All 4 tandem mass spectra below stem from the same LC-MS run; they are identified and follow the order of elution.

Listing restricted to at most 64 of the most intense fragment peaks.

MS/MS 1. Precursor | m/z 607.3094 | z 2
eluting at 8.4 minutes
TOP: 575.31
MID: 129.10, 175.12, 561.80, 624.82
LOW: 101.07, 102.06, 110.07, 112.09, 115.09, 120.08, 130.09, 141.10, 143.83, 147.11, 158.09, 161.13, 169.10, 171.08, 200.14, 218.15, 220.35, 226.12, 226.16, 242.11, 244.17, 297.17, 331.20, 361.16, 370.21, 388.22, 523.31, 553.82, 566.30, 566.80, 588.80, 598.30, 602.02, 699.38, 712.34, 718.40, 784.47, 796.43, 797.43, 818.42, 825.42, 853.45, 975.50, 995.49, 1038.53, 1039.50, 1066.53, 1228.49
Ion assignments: immonium Q (101.07), immonium E (102.06), immonium R-NH3 (112.09), y1-NH3 (158.09), y1 (175.12), b3-CH4SO (297.17), b3 (361.16), p-CH4SO(2+) (575.31), p-H2O(2+) (598.30), y6 (699.38), b8-CH4SO (718.40), y7 (796.43), y8 (853.45), b10-CH4SO (975.50), b10 (1039.50)
Proposed peptide: M(ox)GRGPGPLQER (prob. 0.90)
Molecular formula: C49H84N18O16S
Organism: Homo sapiens
Neutral mass: 1212.604 Da
Order not fixed by the main ion series: M1-R3, G6-E10

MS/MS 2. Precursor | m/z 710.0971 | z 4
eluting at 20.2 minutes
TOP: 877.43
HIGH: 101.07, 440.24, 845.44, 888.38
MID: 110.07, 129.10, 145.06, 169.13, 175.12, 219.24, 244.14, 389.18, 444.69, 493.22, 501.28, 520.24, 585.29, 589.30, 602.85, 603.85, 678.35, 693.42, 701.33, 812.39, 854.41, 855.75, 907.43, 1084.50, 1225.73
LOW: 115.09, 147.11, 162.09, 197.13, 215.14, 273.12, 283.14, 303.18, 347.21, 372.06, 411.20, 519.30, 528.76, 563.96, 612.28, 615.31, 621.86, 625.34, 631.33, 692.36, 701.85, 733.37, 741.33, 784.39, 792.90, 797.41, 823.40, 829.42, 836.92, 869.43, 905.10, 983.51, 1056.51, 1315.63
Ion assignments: immonium Q (101.07), immonium H (110.07), b2 (145.06), y1 (175.12), b3 (273.12), int(PGQ) (283.14), y3 (303.18), int(PGQQ) (411.20), y4 (440.24), b8(2+) (444.69), b9(2+) (493.22), y16(3+) (585.29), y6 (612.28), y7 (741.33), y16-CH4SO(2+) (845.44), y8 (854.41), y23(3+) (855.75), y16(2+) (877.43), b8 (888.38), a10 (1056.51), b10 (1084.50)
Proposed peptide: SGQSEDRQPVPGQQM(ox)TLKIEGDHGAR (prob. 0.90)
Molecular formula: C115H189N39O43S
Organism: Homo sapiens
Neutral mass: 2836.359 Da
Order not fixed by the main ion series: S1-G2, S4-Q8, P11-K18, G21-D22, G24-A25

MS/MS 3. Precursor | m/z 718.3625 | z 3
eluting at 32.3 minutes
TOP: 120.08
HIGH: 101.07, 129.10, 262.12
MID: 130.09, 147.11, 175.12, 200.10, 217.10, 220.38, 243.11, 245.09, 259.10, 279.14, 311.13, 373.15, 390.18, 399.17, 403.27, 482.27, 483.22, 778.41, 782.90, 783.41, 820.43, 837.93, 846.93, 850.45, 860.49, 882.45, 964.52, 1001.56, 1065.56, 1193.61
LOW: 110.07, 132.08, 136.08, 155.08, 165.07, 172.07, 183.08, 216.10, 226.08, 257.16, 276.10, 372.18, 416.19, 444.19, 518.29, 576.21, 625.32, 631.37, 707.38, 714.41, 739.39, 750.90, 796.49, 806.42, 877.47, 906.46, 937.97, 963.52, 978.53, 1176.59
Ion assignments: immonium Q (101.07), immonium F (120.08), y1-H2O (129.10), y1-NH3 (130.09), y1 (147.11), int(GN) (172.07), int(QA) (200.10), int(QS) (216.10), int(NQ) (243.11), b2-NH3 (245.09), y2-H2O (257.16), int(SGN) (259.10), b2 (262.12), b3-NH3 (373.15), b3 (390.18), y3 (403.27), b4-NH3 (444.19), y4 (518.29), y5 (631.37), y13-CH4SO(2+) (707.38), y6-CH4SO (714.41), y13(2+) (739.39), y14-CH4SO(2+) (750.90), y6 (778.41), y14(2+) (782.90), y14(2+) isotope (783.41), y15-H2O(2+) (837.93), y15(2+) (846.93), y16-CH4SO(2+) (850.45), y7 (877.47), y16(2+) (882.45), y17-NH3(2+) (937.97), y8 (978.53), y9-CH4SO (1001.56), y9 (1065.56), y10-NH3 (1176.59), y10 (1193.61)
Proposed peptide: FNQAQSGNIQSTVM(ox)LDKQK (prob. 0.99)
Molecular formula: C90H149N27O32S
Organism: Homo sapiens
Neutral mass: 2152.066 Da
Order not fixed by the main ion series: F1-N2, G7-I9, K17-Q18

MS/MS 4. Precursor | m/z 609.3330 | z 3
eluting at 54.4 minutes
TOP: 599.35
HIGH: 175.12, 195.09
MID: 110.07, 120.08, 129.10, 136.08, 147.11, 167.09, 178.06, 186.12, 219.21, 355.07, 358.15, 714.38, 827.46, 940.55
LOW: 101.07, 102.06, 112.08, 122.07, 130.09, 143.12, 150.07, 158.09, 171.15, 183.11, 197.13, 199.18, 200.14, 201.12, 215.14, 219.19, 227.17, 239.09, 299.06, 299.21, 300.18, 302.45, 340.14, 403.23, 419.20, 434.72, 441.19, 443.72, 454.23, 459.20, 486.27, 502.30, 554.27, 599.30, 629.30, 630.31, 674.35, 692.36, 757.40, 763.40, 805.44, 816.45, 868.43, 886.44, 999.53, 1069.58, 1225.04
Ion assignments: immonium E (102.06), immonium H (110.07), immonium Y (136.08), y1-NH3 (158.09), a2 (167.09), y1 (175.12), int(GK) (186.12), b2 (195.09), int(PV) (197.13), int(II-CO) (199.18), int(TI) (215.14), int(II) (227.17), int(IGK) (299.21), y5(2+) (300.18), b3-H2O (340.14), b3 (358.15), y3 (403.23), b8-H2O(2+) (434.72), b4-H2O (441.19), b8(2+) (443.72), b4 (459.20), y4 (502.30), b5-H2O (554.27), y5 (599.35), b6 (629.30), y6 (714.38), b7 (757.40), y14(2+) (816.45), y7 (827.46), b8-H2O (868.43), b8 (886.44), y8 (940.55), b9 (999.53), y9 (1069.58)
Proposed peptide: GHYTIGKEIIDPVLDR (prob. 0.99)
Molecular formula: C82H132N22O25
Organism: Homo sapiens
Neutral mass: 1824.977 Da
Order not fixed by the main ion series: G1-H2, I5-G6, L14-D15

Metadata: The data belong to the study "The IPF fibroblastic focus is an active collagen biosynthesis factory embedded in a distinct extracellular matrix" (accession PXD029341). The sample material stems from Homo sapiens. Experimental condition: material: lung tissue, laser capture microdissected; clinical group: non-fibrotic control. The proteins underwent trypsin digestion. How were the spectra acquired? On Q Exactive HF, using HCD.